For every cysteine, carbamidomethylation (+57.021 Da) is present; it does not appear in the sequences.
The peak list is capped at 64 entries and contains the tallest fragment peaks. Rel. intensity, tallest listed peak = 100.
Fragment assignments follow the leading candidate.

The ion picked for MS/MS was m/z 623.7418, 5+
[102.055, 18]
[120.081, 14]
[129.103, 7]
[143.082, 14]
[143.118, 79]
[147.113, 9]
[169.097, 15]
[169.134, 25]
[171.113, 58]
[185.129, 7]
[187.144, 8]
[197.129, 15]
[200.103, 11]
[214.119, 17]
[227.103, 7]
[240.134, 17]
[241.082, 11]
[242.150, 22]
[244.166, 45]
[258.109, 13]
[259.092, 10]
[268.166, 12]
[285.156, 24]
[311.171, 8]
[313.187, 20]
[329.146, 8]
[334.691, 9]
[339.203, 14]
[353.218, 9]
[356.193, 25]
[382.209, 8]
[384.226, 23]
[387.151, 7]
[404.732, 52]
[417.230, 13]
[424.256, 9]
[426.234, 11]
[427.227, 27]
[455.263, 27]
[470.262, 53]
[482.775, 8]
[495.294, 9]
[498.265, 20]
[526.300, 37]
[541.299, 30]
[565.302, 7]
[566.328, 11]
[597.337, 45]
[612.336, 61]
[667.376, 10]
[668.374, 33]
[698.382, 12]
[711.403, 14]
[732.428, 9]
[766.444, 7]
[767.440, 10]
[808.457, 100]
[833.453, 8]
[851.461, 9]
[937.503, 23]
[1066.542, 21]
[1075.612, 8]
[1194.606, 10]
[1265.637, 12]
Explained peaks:
102.055  imm(E)
129.103  y1-H2O
143.082  internal AA
143.118  a2
147.113  y1
169.097  internal PA
169.134  internal PV-CO
171.113  b2
185.129  internal AI
197.129  internal PV
200.103  internal AQ
214.119  internal AAA
227.103  internal EP
240.134  internal PAA
241.082  internal EE-H2O
242.150  b3
244.166  y2
258.109  internal QE
259.092  internal EE
268.166  internal PVA
285.156  internal AAAA
313.187  b4
329.146  internal AQE
339.203  internal PVAA
353.218  internal PAAI
384.226  b5
387.151  internal QEE
404.732  y8²⁺
424.256  internal PAAIA
455.263  b6
470.262  y4
495.294  internal PAAIAA
526.300  b7
541.299  y5
565.302  internal PVAAPE
597.337  b8
612.336  y6
668.374  b9
711.403  y7
767.440  b10
808.457  y8
937.503  y9
1066.542  y10
1194.606  y11
1265.637  y12
Call: AVAAAAAAAVTPAAIAAATTTLAQEEPVAAPEPK
Reliability: 99%
Close rivals: none in contention
Precursor error: +3.8 ppm
Intensity explained: 82%
Protein: Serine/arginine repetitive matrix protein 1 (SRRM1, Q8IYB3)
Residues: 836-869
Observed mass: 3113.673 Da

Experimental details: Organism: Homo sapiens. Conditions of this sample: material: cell line; strain: OVISE. Digestion: trypsin. MS2 fragmentation method: HCD.